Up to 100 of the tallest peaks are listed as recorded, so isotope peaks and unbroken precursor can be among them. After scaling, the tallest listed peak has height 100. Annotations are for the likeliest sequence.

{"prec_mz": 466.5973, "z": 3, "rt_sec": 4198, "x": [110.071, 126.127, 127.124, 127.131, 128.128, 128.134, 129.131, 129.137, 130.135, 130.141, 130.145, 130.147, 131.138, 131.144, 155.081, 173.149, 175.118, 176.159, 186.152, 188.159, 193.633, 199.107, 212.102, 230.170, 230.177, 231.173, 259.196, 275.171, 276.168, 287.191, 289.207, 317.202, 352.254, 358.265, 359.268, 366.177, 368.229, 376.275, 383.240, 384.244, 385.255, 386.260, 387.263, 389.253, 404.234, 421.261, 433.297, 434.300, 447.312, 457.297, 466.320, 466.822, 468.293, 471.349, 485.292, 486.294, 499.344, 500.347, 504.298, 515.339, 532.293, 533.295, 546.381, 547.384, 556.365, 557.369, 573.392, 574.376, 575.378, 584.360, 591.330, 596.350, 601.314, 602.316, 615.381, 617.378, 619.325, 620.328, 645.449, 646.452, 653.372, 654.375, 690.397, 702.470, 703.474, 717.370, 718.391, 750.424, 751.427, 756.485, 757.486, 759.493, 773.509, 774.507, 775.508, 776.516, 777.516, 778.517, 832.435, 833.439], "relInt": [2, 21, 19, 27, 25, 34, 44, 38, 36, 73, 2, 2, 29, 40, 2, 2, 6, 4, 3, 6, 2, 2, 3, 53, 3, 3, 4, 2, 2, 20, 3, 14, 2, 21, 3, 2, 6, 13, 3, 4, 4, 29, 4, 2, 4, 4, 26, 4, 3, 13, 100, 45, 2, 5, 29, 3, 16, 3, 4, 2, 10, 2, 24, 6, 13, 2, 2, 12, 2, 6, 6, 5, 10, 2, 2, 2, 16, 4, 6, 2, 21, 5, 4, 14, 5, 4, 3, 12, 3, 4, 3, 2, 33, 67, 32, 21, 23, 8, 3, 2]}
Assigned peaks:
| m/z | ion |
|---|---|
| 175.118 | y1 +R |
| 385.255 | y3 +PI |
| 532.293 | y4 +M[+15.9949] |
| 717.370 | y7 +GGA |
| 317.202 | b1 +[+229.1629]-S |
| 485.292 | b3 +PA |
| 584.360 | b4 +V |
| 368.229 | y3-17 |
| 468.293 | y4-64 |
| 596.350 | y6-64 |
| 653.372 | y7-64 |
| 750.424 | y8-64 |
| 289.207 | a1 |
| 386.260 | a2 |
| 457.297 | a3 |
| 556.365 | a4 |
| 230.170 | intact tag |
| 126.127 | reporter ion |
| 127.124 | reporter ion |
| 127.131 | reporter ion |
| 128.128 | reporter ion |
| 128.134 | reporter ion |
| 129.131 | reporter ion |
| 129.137 | reporter ion |
| 130.135 | reporter ion |
| 130.141 | reporter ion |
| 130.145 | reporter ion |
| 130.147 | reporter ion |
| 131.138 | reporter ion |
| 131.144 | reporter ion |
| 231.173 | intact tag M+1 |
| 387.263 | a2 M+1 |
| 486.294 | b3 M+1 |
| 533.295 | y4 M+1 |
| 557.369 | a4 M+1 |
| 654.375 | y7-64 M+1 |
| 751.427 | y8-64 M+1 |
Best match: [+229.1629]-SPAVPGGAM[+15.9949]PIR, 0.99
Mods: a TMT 6/10/11-plex tag on the N-terminus and oxidation on M9
Formula: C58[13C]4H105N16[15N]O17S
Calculated mass: 1396.7700 Da
Explained intensity: 50%
Cleavages seen: 7 of 11
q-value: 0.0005
Order taken from the database: P2-A3, G6-A8, P10-I11

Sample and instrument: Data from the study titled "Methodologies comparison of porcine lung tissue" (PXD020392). The material is from Sus scrofa domesticus. The sample: material: lung tissue; tmt mix: control and hydrogen sulfide inhalation lung samples; fraction: fraction 4. Cleavage enzyme: trypsin. The spectra come from Orbitrap Fusion Lumos, and fragmentation was by HCD.